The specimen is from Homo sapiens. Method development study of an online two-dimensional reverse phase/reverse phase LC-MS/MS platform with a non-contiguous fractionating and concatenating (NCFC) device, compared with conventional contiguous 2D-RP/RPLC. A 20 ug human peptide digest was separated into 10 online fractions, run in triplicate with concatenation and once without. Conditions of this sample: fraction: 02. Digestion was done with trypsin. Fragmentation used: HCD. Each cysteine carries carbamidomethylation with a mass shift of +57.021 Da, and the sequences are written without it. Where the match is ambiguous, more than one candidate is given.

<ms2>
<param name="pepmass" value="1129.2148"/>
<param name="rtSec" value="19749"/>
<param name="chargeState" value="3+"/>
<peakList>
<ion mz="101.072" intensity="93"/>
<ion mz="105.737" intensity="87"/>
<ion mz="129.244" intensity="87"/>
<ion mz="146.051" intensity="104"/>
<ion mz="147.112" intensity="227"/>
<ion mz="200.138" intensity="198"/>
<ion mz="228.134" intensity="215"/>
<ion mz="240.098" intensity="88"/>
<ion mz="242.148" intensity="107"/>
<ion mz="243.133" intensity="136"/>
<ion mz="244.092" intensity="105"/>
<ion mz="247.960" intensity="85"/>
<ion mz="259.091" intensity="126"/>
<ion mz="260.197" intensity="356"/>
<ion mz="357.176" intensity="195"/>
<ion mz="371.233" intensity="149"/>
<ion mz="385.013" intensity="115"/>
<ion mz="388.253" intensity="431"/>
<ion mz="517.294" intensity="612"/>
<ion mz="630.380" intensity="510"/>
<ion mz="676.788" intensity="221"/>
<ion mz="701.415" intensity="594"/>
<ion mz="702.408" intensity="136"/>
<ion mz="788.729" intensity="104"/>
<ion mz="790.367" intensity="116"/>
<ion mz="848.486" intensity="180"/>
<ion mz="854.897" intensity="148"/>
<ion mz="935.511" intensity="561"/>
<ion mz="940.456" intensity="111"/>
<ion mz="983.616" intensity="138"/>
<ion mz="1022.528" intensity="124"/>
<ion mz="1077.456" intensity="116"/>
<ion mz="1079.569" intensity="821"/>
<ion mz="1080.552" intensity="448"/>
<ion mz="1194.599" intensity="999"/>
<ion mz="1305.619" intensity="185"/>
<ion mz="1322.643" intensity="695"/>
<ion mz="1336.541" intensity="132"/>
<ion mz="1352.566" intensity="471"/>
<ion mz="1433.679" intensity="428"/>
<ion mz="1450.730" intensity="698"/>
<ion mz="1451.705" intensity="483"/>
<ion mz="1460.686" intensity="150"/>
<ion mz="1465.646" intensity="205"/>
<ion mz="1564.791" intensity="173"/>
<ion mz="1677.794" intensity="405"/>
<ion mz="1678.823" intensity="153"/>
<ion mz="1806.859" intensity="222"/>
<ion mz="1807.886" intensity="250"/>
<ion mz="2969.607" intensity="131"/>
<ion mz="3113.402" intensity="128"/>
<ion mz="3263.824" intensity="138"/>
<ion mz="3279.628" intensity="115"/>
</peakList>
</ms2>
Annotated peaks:
- 147.11: y1
- 260.20: y2
- 388.25: y3
- 517.29: y4
- 630.38: y5
- 701.42: y6
- 848.49: y7
- 935.51: y8
- 1022.53: y9
- 1079.57: y10
- 1194.60: y11
- 1322.64: y12
- 1450.73: y13
- 1806.86: y16
- 228.13: b2
- 1352.57: b12
- 1465.65: b13
- 371.23: y3-NH3
- 1305.62: y12-NH3
- 1433.68: y13-NH3
- 1077.46: b10-NH3
- 200.14: a2
- 242.15: internal-LQ
- 243.13: internal-EI
- 244.09: internal-EN
- 259.09: internal-EE
- 357.18: internal-IEN
- 101.07: imm(Q)
Candidate peptides:
1. INSCFSANTVEEIIENLQQDGSSFALEQLK picked at isotope +1 | 85%
2. anything else | 15%
PTMs: only the fixed ones
Calculated monoisotopic mass: 3383.6191 Da
Organism: Homo sapiens
Neutral mass: 3384.623 Da (M+1 peak)
Order not shown by the fragments: I1-N2, S3-E12, E15-L17